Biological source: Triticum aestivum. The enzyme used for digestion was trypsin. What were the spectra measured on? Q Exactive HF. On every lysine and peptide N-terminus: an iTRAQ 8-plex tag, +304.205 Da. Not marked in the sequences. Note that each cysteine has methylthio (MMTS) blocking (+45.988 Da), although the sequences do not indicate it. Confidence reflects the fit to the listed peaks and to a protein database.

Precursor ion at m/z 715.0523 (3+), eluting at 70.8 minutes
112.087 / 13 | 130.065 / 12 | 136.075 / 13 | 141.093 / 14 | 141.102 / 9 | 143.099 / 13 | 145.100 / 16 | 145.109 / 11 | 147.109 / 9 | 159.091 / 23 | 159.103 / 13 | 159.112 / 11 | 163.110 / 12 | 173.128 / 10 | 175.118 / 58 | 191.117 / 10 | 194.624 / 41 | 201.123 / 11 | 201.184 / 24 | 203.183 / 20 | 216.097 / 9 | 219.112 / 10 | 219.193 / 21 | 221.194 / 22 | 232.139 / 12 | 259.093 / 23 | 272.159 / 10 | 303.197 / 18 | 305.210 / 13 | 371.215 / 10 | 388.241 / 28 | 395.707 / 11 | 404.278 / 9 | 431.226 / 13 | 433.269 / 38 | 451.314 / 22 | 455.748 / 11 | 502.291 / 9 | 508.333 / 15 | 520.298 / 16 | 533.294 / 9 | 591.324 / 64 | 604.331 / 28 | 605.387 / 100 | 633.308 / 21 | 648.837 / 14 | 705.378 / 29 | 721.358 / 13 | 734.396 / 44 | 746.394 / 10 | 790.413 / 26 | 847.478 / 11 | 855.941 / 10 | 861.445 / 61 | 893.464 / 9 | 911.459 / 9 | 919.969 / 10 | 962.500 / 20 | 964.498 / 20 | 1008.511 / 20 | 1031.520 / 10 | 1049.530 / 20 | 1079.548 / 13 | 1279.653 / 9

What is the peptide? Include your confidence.
QSVDLN[Deamidated]SIAFLFDGRR
Probability correct: 99%
Not ruled out: none

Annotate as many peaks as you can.
- y1, 175.118
- y3, 388.241
- y3++, 194.624
- y7++, 455.748
- y10++, 591.324
- y11++, 648.837
- y12++, 705.378
- y15++, 855.941
- b1, 433.269
- b2, 520.298
- b4, 734.396
- b5, 847.478
- b6, 962.500
- b7, 1049.530
- y3-NH3, 371.215
- y5-NH3, 633.308
- y6-NH3, 746.394
- y7-NH3, 893.464
- y8-NH3, 964.498
- y11-NH3, 1279.653
- b2-H2O, 502.291
- b7-H2O, 1031.520
- SI-CO internal, 173.128
- AF-CO internal, 191.117
- SI internal, 201.123
- AF internal, 219.112
- SIA internal, 272.159
- imm R-NH3, 112.087
- tag ion, 305.210

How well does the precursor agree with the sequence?
-1.2 ppm, based on a calculated m/z of 715.0532.

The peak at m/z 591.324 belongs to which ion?
That's y10++ at m/z 591.324, in other words the last 10 residues (SIAFLFDGRR), charge 2+.

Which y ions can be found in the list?
y1, y3, y7, y10, y11, y12 and y15.